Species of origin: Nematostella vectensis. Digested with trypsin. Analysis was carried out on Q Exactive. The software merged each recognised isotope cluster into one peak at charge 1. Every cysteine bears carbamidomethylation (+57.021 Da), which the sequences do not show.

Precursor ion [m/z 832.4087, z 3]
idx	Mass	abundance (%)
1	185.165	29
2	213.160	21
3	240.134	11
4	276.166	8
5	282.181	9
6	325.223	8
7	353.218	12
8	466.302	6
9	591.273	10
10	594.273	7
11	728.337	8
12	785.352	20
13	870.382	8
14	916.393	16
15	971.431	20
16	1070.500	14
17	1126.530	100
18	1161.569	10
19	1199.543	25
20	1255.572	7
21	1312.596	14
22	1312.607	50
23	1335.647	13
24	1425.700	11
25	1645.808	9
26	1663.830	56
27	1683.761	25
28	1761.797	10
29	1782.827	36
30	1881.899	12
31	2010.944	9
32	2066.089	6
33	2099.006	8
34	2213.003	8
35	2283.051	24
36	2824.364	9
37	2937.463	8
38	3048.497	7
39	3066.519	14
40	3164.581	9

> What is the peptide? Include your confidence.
{"VLANSEVVEELGEPIMGHGEETR": 0.99}

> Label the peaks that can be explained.
185.165 is a2, 213.160 is b2, 276.166 is y2, 591.273 is y5, 728.337 is y6, 785.352 is y7, 916.393 is y8, 1126.530 is y10, 1255.572 is y11, 1312.596 is y12, 1683.761 is y15, 1782.827 is y16, 1881.899 is y17, 2010.944 is y18, 2283.051 is y21